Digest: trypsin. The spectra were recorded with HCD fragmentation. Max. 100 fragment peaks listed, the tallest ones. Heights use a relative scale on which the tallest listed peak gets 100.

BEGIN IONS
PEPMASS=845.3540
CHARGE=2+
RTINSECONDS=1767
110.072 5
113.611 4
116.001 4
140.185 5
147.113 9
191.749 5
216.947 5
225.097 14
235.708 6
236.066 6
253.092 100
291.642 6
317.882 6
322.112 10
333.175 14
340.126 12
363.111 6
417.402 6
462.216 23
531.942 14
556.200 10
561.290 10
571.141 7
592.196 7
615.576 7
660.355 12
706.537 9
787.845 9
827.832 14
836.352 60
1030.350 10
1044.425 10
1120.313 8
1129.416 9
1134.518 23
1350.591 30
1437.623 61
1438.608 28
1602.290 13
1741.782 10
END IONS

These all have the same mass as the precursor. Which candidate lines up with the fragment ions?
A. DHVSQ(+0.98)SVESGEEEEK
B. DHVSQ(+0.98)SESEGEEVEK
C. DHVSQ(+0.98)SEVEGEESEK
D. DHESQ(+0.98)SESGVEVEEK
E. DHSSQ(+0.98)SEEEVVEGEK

DHSSQ(+0.98)SEEEVVEGEK, candidate E. Series b and y, matched ions: 4 for A, 4 for B, 4 for C, 4 for D and 14 for E.

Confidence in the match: 0.99
Matched peaks: 110.072 (Imm-H) | 147.113 (y_1) | 225.097 (a_2) | 253.092 (b_2) | 322.112 (b_3-18) | 333.175 (y_3) | 340.126 (b_3) | 462.216 (y_4) | 556.200 (b_5) | 561.290 (y_5) | 660.355 (y_6) | 787.845 (y_14(2+)) | 836.352 (parent-18(2+)) | 1030.350 (b_9) | 1129.416 (b_10) | 1134.518 (y_10) | 1350.591 (y_12) | 1437.623 (y_13)